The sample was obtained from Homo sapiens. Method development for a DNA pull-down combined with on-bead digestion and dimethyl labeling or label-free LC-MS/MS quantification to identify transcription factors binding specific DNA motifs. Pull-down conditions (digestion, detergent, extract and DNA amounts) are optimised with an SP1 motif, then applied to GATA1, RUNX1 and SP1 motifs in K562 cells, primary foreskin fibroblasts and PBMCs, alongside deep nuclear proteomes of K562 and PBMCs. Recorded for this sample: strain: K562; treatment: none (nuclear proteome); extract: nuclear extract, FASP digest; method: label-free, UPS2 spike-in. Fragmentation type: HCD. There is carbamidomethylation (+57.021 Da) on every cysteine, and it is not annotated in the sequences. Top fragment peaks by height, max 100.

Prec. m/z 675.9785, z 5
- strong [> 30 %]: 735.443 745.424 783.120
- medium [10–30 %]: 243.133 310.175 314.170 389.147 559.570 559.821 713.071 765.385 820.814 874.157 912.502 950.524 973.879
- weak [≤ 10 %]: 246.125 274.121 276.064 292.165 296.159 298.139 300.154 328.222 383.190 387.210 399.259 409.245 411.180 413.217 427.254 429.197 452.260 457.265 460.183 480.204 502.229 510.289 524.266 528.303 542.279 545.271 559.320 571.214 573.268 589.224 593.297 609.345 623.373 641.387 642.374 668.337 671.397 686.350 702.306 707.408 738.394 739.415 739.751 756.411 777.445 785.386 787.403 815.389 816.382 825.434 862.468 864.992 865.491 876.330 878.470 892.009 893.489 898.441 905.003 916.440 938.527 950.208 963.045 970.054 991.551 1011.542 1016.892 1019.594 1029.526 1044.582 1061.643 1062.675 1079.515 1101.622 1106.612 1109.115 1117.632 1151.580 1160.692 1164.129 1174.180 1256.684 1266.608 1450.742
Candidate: TLLEALDCILPPTRPTDKPLRLPLQDVYK (near certain)
Modifications: only the fixed ones
Elemental formula: C153H255N39O44S
Share of listed intensity explained: 66%
Bond coverage: 17 of 28
Measured neutral mass: 3374.856 Da
Peak assignments:
- LE internal, 243.133
- CI-CO internal, 246.125
- CI internal, 274.121
- DC internal, 276.064
- y2-H2O, 292.165
- PPT internal, 296.159
- ALD internal, 300.154
- y2, 310.175
- LEA internal, 314.170
- b3, 328.222
- LDC internal, 389.147
- y3, 409.245
- LLEA internal, 427.254
- EALD internal, 429.197
- PPTR internal, 452.260
- b4, 457.265
- ALDC internal, 460.183
- LDCI internal, 502.229
- b5-H2O, 510.289
- y4, 524.266
- b5, 528.303
- b6-H2O, 623.373
- b6, 641.387
- PTRPTD internal, 668.337
- y11++, 671.397
- y18+++, 713.071
- y12++, 735.443
- b7-H2O, 738.394
- y19+++, 745.424
- b7, 756.411
- y20+++, 783.120
- y21+++, 820.814
- y7, 862.468
- y22+++, 874.157
- y15++, 892.009
- b8-H2O, 898.441
- y23+++, 912.502
- b8, 916.440
- y24+++, 950.208
- y16++, 970.054
- y25+++, 973.879
- y26+++, 1016.892
- b9, 1029.526
- y19-NH3++, 1109.115
- y19++, 1117.632
- y20++, 1174.180